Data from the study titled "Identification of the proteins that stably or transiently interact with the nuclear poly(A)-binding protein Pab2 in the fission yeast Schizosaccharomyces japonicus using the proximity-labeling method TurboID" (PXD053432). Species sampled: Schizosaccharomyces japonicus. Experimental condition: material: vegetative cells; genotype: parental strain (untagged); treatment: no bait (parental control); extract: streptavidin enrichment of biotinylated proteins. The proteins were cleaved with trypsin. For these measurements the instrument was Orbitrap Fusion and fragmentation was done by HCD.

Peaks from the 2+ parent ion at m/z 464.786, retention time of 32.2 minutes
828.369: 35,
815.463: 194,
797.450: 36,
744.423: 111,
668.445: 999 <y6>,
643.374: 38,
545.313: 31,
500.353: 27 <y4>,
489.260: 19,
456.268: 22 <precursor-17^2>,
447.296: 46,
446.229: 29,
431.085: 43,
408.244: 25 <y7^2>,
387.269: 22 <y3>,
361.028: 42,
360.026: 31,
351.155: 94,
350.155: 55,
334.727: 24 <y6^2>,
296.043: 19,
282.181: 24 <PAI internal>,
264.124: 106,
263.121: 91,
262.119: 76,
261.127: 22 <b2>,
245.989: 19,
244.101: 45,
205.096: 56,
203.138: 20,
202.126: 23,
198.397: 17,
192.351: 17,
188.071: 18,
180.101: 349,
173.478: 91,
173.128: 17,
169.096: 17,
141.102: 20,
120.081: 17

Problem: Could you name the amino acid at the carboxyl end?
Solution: Residue: arginine (R).

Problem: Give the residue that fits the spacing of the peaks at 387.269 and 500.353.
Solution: Peak-to-peak difference 113.084; matches leucine or isoleucine (L/I), residue mass 113.084.

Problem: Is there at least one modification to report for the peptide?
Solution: Yes. To report: oxidation on M2.

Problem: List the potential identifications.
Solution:
1. IM[Oxidation]PAIIVR 0.90

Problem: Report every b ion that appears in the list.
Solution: b2.

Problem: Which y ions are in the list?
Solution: y3, y4, y6 and y7.